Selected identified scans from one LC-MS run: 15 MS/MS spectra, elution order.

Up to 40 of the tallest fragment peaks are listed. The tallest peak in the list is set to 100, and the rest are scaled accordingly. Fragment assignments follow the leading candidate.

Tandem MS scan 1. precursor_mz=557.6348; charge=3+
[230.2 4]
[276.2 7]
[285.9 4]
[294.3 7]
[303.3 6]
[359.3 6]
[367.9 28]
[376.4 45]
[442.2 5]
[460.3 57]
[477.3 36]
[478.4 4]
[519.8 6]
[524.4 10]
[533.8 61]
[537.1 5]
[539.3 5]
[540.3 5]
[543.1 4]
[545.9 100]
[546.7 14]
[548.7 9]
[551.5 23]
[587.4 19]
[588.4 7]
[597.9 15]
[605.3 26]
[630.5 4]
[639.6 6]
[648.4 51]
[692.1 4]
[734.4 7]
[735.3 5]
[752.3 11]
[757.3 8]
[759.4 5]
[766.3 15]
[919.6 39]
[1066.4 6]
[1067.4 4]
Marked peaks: 533.8: b_7^2+; 460.3: b_6^2+; 648.4: b_9^2+; 376.4: y_1; 919.6: b_6; 477.3: y_2; 605.3: y_3; 551.5: p-H2O^3+; 587.4: y_3-H2O; 597.9: b_8^2+; 752.3: y_4; 734.4: y_4-H2O; 588.4: y_3-H2O iso1; 1066.4: b_7; 359.3: y_1-NH3; 303.3: y_3^2+; 478.4: y_2 iso1; 692.1: b_4; 1067.4: b_7 iso1
Assignment: (+229.16)-QSSC(+57.02)GK(+42.01)FQTK(+229.16)
How sure: 0.99
Lower-ranked matches: n/a
Backbone bonds with an ion: 5 of 9
Source protein: ATP-dependent RNA helicase DDX24 (DDX24, Q9GZR7)
Residues the ladder does not order: Q1-C4, G5-K6

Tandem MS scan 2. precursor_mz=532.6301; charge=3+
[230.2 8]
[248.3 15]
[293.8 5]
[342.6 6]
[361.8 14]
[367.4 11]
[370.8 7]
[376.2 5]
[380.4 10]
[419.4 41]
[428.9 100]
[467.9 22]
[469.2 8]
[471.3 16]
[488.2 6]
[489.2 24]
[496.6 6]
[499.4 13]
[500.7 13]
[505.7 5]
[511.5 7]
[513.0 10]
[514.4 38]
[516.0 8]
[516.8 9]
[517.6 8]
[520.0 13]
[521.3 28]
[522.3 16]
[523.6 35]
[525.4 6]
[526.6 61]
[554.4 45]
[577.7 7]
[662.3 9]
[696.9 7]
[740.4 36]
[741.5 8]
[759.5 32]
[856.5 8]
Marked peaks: 428.9: y_7^2+; 526.6: p-H2O^3+; 554.4: y_10^2+; 419.4: b_7^2+; 740.4: b_6; 759.5: y_6; 489.2: b_3; 467.9: b_8^2+; 471.3: b_3-H2O; 361.8: b_6-H2O^2+; 380.4: y_6^2+; 662.3: y_5; 516.8: b_9^2+; 856.5: y_7; 741.5: b_6 iso1; 370.8: b_6^2+; 505.7: y_9^2+
Assignment: (+229.16)-TASPPGPPPYGK(+42.01)R
How sure: 0.90
Lower-ranked matches: n/a
Backbone bonds with an ion: 6 of 12
Source protein: Atrophin-1 (ATN1, P54259)
Residues the ladder does not order: T1-S3, P5-G6, Y10-R13

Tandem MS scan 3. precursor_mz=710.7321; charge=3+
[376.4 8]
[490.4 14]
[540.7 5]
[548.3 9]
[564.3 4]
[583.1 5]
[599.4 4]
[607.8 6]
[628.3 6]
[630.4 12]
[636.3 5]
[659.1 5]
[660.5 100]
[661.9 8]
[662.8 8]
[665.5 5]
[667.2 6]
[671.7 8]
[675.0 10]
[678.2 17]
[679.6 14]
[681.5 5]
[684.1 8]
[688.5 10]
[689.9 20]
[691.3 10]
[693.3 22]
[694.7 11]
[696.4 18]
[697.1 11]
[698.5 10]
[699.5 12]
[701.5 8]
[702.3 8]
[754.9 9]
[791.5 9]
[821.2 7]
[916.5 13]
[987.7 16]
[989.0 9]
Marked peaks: 660.5: y_3; 490.4: y_2; 916.5: b_6; 791.5: y_12-H2O^2+; 376.4: y_1; 821.2: b_13^2+; 607.8: y_9^2+; 628.3: b_9^2+
Assignment: (+229.16)-TTVQQEPLESGAK(+42.01)NK(+229.16)
How sure: 0.90
Lower-ranked matches: n/a
Backbone bonds with an ion: 5 of 14
Source protein: YLP motif-containing protein 1 (YLPM1, P49750)
Residues the ladder does not order: T1-E6, P7-E9, S10-A12

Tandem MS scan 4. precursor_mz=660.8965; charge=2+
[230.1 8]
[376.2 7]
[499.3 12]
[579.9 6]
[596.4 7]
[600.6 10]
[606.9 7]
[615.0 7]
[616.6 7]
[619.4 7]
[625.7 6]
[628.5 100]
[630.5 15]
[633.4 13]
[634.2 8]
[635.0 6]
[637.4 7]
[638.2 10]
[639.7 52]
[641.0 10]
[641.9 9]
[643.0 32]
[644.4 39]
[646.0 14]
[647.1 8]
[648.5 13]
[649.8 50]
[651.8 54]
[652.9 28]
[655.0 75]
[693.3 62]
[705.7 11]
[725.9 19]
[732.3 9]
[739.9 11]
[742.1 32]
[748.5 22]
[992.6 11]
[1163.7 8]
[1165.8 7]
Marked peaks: 628.5: b_4; 693.3: y_6; 651.8: p-H2O^2+; 499.3: y_4 or b_3; 992.6: y_9; 596.4: y_5
Assignment: (+229.16)-VGLEPPPGK(+42.01)R
How sure: 0.90
Lower-ranked matches: n/a
Backbone bonds with an ion: 3 of 9
Source protein: Cancer-related nucleoside-triphosphatase (NTPCR, Q9BSD7)
Residues the ladder does not order: G2-E4, P6-R10

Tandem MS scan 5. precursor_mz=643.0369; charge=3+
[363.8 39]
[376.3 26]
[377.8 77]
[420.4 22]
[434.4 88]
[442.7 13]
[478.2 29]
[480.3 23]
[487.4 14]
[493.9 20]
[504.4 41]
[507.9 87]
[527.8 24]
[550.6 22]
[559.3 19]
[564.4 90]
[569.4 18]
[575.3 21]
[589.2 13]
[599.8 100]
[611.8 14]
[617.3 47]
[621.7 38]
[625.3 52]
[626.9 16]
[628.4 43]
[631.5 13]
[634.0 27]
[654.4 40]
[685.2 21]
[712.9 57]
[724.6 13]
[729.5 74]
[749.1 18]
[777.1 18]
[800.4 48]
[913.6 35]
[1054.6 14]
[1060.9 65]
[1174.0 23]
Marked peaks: 599.8: b_8^2+; 564.4: b_7^2+; 434.4: b_5^2+; 507.9: b_6^2+; 377.8: b_4^2+; 729.5: y_6; 800.4: y_7; 617.3: b_3; 628.4: b_9^2+; 654.4: y_5-H2O; 913.6: y_8; 480.3: b_2; 685.2: b_10^2+; 559.3: y_4; 749.1: b_11^2+; 724.6: y_12^2+
Assignment: (+229.16)-LHHHLFLAGLQQQR
How sure: 0.99
Lower-ranked matches: n/a
Backbone bonds with an ion: 10 of 13
Source protein: Histone deacetylase 7 (HDAC7, Q8WUI4)
Residues the ladder does not order: L1-H2, Q12-R14

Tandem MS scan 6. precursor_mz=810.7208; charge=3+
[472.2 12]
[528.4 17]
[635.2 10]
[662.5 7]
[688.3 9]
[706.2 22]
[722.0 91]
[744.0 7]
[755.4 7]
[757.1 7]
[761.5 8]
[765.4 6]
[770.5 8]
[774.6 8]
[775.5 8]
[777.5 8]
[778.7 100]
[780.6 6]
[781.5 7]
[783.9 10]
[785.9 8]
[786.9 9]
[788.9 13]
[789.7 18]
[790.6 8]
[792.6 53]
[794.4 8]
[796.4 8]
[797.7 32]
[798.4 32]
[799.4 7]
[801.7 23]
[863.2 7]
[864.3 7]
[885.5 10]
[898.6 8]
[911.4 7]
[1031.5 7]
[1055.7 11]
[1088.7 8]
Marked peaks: 706.2: y_6; 528.4: b_7^2+; 472.2: b_2; 1055.7: b_7; 885.5: b_6; 635.2: y_5; 688.3: y_13^2+ or y_6-H2O; 1088.7: y_10; 898.6: b_15^2+; 863.2: b_14^2+; 1031.5: y_9
Assignment: (+229.16)-ELPTSQK(+42.01)GDDGPDIADEESR
How sure: 0.90
Lower-ranked matches: n/a
Backbone bonds with an ion: 7 of 19
Source protein: Histone-lysine N-methyltransferase 2D (KMT2D, O14686)
Residues the ladder does not order: E1-L2, P3-Q6, G8-D10, P12-I14, D16-R20

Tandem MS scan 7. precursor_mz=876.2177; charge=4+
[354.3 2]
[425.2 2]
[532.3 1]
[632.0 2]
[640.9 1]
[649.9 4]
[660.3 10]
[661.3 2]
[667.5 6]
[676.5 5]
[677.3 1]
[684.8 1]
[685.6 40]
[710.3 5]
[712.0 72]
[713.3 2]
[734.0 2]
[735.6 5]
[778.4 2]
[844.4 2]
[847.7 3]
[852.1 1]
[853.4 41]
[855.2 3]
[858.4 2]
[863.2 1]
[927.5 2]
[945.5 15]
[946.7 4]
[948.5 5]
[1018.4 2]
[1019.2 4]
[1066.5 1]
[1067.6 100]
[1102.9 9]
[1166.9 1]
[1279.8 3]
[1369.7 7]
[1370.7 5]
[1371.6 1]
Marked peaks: 1067.6: y_17^2+; 712.0: y_17^3+; 853.4: y_21^3+; 685.6: b_11^2+; 945.5: b_7; 660.3: b_4; 1102.9: y_18^2+; 1369.7: b_11; 948.5: y_24^3+; 1370.7: b_11 iso1; 735.6: y_18^3+; 649.9: b_10^2+; 946.7: b_7 iso1; 661.3: b_4 iso1
Assignment: (+229.16)-SSQQPSTPQQAPPGQPQQGTFVAHK(+42.01)EIK(+229.16)
How sure: 0.90
Lower-ranked matches: n/a
Backbone bonds with an ion: 4 of 27
Source protein: Zinc finger CCCH domain-containing protein 18 (ZC3H18, Q86VM9)
Residues the ladder does not order: S1-Q4, P5-T7, P8-Q10, P12-K28

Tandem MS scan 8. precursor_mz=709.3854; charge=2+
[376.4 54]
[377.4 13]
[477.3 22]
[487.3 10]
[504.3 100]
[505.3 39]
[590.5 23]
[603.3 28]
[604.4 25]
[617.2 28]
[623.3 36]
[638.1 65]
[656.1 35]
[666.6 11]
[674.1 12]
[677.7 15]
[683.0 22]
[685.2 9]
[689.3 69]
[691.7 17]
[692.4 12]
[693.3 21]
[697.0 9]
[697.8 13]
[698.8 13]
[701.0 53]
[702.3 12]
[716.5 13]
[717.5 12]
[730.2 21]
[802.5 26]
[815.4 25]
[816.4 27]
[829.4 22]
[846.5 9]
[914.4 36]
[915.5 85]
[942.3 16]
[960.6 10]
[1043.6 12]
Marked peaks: 504.3: y_2; 376.4: y_1; 505.3: y_2 iso1; 914.4: b_7; 623.3: y_8^2+; 603.3: y_3; 815.4: b_6; 716.5: y_4; 377.4: y_1 iso1; 702.3: b_5; 685.2: b_5-NH3
Assignment: (+42.01)-MDK(+42.01)NELVQK(+229.16)
How sure: 0.95
Lower-ranked matches: n/a
Backbone bonds with an ion: 5 of 8
Source protein: 14-3-3 protein zeta/delta (YWHAZ, P63104)
Residues the ladder does not order: D2-E5

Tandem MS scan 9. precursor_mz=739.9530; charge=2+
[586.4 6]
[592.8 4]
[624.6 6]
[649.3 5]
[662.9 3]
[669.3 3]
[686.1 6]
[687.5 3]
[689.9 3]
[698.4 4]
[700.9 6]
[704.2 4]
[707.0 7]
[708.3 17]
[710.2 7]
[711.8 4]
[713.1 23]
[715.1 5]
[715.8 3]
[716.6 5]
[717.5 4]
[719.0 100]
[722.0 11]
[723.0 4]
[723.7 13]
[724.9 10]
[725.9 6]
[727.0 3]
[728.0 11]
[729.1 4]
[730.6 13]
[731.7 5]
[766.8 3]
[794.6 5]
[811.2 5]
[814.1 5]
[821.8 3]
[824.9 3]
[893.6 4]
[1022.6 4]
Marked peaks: 624.6: y_3; 586.4: b_3; 794.6: y_4; 1022.6: y_6; 893.6: y_5
Assignment: (+229.16)-NLEVK(+42.01)FTK(+229.16)
How sure: 0.90
Lower-ranked matches: n/a
Backbone bonds with an ion: 4 of 7
Source protein: Retinaldehyde dehydrogenase 3 (ALDH1A3, P47895)
Residues the ladder does not order: N1-L2, F6-K8

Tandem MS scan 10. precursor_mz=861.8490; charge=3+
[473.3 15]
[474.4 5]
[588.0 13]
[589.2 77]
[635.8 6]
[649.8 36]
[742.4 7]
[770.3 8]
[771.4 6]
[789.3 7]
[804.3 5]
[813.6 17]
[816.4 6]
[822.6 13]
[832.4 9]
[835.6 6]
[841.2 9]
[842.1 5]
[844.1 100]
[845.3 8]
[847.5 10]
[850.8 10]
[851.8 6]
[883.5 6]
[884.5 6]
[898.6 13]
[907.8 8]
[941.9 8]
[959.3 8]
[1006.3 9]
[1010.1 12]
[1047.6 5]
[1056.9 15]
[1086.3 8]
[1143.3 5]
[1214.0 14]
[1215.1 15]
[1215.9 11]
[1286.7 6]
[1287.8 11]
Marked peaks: 649.8: b_8^2+; 473.3: y_2; 822.6: y_10^2+; 850.8: y_11^2+; 907.8: y_12^2+; 770.3: b_5; 789.3: y_5; 742.4: a_5; 1286.7: y_9; 883.5: b_6; 474.4: y_2 iso1
Assignment: (+229.16)-AIENLIGK(+229.16)PTEK(+42.01)SQTPK(+229.16)
How sure: 0.99
Lower-ranked matches: n/a
Backbone bonds with an ion: 6 of 16
Source protein: Remodeling and spacing factor 1 (RSF1, Q96T23)
Residues the ladder does not order: A1-L5, P9-K12, S13-T15, P16-K17

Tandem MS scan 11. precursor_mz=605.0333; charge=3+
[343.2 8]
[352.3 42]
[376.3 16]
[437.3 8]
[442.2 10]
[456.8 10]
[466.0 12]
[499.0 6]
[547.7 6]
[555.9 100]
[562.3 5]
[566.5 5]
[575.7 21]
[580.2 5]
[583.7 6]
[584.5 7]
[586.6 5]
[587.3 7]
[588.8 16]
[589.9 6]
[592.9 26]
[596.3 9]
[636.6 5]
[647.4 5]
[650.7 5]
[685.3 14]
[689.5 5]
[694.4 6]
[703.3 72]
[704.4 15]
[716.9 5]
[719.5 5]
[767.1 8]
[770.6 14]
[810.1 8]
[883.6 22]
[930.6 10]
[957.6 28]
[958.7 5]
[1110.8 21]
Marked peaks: 555.9: b_8^2+; 703.3: y_4; 352.3: y_4^2+; 883.6: b_6; 1110.8: b_8; 376.3: y_1; 704.4: y_4 iso1; 685.3: y_4-H2O; 770.6: b_5; 466.0: y_6^2+; 930.6: y_6; 442.2: b_6^2+; 456.8: y_6-H2O^2+; 719.5: b_11^2+
Assignment: (+229.16)-AIENLIGK(+42.01)PTEK(+229.16)
How sure: 0.90
Lower-ranked matches: n/a
Backbone bonds with an ion: 4 of 11
Source protein: Remodeling and spacing factor 1 (RSF1, Q96T23)
Residues the ladder does not order: A1-L5, G7-K8, P9-E11

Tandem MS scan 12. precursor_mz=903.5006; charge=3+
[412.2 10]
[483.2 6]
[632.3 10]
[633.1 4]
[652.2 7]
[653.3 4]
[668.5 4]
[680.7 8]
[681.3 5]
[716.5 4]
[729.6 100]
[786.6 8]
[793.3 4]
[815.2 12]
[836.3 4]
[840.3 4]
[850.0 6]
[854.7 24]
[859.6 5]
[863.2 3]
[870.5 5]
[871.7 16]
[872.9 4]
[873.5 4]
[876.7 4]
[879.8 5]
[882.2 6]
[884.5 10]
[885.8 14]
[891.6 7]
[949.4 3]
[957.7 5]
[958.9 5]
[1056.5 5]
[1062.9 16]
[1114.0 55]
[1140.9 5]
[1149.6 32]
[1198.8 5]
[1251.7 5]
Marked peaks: 729.6: y_11^2+; 1114.0: y_20^2+; 1149.6: y_21^2+; 871.7: y_14^2+; 815.2: y_13^2+; 412.2: b_4; 632.3: y_9^2+; 786.6: y_12^2+; 680.7: y_10^2+ or y_18-H2O^3+; 483.2: b_5; 1198.8: y_22^2+; 1251.7: b_14; 793.3: b_9
Assignment: (+42.01)-AAQVAPAAASSLGNPPPPPPSELK(+42.01)K(+229.16)
How sure: 0.90
Lower-ranked matches: n/a
Backbone bonds with an ion: 9 of 24
Source protein: AT-rich interactive domain-containing protein 1A (ARID1A, O14497)
Residues the ladder does not order: A1-Q3, P6-A9, P17-K25

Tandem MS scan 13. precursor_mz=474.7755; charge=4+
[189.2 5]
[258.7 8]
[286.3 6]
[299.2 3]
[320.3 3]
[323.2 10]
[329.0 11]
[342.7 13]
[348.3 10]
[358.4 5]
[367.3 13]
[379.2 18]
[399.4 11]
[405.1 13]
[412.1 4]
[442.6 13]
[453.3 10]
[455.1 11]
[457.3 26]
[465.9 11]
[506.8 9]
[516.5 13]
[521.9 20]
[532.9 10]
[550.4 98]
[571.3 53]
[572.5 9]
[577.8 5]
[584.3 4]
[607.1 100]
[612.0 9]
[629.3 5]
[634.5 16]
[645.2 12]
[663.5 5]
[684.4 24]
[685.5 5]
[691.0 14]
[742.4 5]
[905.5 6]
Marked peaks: 607.1: y_10^2+; 550.4: y_9^2+; 571.3: b_3; 457.3: b_2; 684.4: b_4; 521.9: y_8^2+; 379.2: y_3; 634.5: b_9^2+; 691.0: b_10^2+; 442.6: y_11^3+; 405.1: y_10^3+; 516.5: y_4; 367.3: y_9^3+; 399.4: b_5^2+ or y_10-NH3^3+; 453.3: y_7^2+; 348.3: y_8^3+; 506.8: b_11^3+; 258.7: y_4^2+; 905.5: y_7; 286.3: b_3^2+; 629.3: y_5; 577.8: b_8^2+; 742.4: y_6; 663.5: y_11^2+; 685.5: b_4 iso1
Assignment: (+229.16)-VQNLLGHYLIHGFR
How sure: 0.99
Lower-ranked matches: n/a
Backbone bonds with an ion: 10 of 13
Source protein: tRNA (34-2'-O)-methyltransferase regulator WDR6 (WDR6, Q9NNW5)
Residues the ladder does not order: V1-Q2, G12-R14

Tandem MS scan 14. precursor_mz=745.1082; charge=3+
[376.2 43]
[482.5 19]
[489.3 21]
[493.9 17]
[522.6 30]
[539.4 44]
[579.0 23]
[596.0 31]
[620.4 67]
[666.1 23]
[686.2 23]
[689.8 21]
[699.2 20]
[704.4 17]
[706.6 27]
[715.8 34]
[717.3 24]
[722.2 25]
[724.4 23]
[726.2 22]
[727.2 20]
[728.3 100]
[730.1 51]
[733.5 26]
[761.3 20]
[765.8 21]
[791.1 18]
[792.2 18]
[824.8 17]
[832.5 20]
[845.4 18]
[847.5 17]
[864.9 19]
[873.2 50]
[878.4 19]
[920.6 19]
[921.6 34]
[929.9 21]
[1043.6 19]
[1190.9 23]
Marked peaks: 873.2: b_14^2+; 539.4: b_7^2+; 376.2: y_1; 596.0: b_8^2+; 522.6: y_8^2+; 579.0: y_9^2+; 1190.9: b_8; 929.9: b_15^2+; 489.3: y_2; 765.8: b_12^2+; 761.3: y_5; 1043.6: y_8; 493.9: y_7^2+ or y_12-H2O^3+; 704.4: y_4
Assignment: (+229.16)-FNFVGK(+42.01)ILGPQGNTIK(+229.16)
How sure: 0.99
Lower-ranked matches: n/a
Backbone bonds with an ion: 6 of 15
Source protein: KH domain-containing, RNA-binding, signal transduction-associated protein 1 (KHDRBS1, Q07666)
Residues the ladder does not order: F1-I7, G9-Q11, N13-T14

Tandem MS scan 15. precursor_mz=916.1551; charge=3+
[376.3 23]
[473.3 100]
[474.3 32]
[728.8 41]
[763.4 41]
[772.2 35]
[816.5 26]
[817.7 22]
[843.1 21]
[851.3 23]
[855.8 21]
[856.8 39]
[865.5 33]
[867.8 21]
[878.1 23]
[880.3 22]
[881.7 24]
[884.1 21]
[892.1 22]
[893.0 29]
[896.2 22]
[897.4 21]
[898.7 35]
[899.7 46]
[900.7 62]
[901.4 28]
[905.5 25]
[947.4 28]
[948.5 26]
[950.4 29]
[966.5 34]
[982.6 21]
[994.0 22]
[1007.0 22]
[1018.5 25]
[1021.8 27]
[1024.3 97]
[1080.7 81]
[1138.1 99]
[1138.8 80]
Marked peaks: 473.3: y_2; 900.7: b_14^2+; 728.8: b_11^2+; 898.7: y_13^2+; 772.2: b_12^2+; 966.5: b_15^2+; 865.5: b_13^2+; 474.3: y_2 iso1; 950.4: b_7; 947.4: y_6; 816.5: y_5; 1018.5: y_7; 376.3: y_1
Assignment: (+229.16)-LGQTHLALMNFSWAMDLDPK(+229.16)
How sure: 0.90
Lower-ranked matches: n/a
Backbone bonds with an ion: 8 of 19
Source protein: Cell division cycle protein 27 homolog (CDC27, P30260)
Residues the ladder does not order: L1-A7, L8-F11, D16-D18

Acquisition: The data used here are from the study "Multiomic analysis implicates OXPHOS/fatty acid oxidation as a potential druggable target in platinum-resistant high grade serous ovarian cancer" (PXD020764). The sample was taken from Homo sapiens. Recorded for this sample: material: cells; health: high grade serous ovarian cancer; extract: acetyl-lysine peptide enrichment (acetylome); multiplexed conditions: cell line pairs (platinum-sensitive and resistant), carboplatin 8 h, 24 h or vehicle, plus bridge channel. Enzymatic digestion was performed using trypsin. The measurements used Orbitrap Fusion as the mass spectrometer and CID for fragmentation. Fragments were measured at unit resolution, so match them within 0.5 m/z.